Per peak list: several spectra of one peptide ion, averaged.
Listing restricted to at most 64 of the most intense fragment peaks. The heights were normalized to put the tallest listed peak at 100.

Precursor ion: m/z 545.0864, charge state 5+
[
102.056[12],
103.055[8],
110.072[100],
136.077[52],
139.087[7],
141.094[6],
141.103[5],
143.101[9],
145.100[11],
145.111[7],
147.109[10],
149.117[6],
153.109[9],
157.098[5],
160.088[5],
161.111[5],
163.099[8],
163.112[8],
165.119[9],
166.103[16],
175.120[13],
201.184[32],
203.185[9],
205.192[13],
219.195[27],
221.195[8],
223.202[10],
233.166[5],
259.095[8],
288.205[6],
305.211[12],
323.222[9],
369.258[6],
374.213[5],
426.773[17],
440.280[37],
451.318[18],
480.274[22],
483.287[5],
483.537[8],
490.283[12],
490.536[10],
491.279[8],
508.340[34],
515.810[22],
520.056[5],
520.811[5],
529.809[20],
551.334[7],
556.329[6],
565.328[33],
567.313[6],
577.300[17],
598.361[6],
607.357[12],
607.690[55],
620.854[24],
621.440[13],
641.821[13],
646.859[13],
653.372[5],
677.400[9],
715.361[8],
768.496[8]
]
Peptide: [+304.2054]-TWRPNVAYFEGDNEMK[+304.2054]R [99%]
Elemental formula: C107[13C]14H185N33[15N]2O34S; Share of listed intensity explained: 24%; Source protein: Aspartate 1-decarboxylase (panD, P0A790); Protein positions: 100-116; Residues whose order the peaks leave open: T1-N5, G11-D12, N13-K16
What each peak is: 175.120 -> y1, 491.279 -> y5(2+), 577.300 -> y7(2+), 641.821 -> y8(2+), 715.361 -> y9(2+), 480.274 -> b5(2+), 529.809 -> b6(2+), 565.328 -> b7(2+), 646.859 -> b8(2+), 102.056 -> immonium E, 136.077 -> immonium Y, 305.211 -> intact tag

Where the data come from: The specimen is from Escherichia coli. Precursors were fragmented using HCD.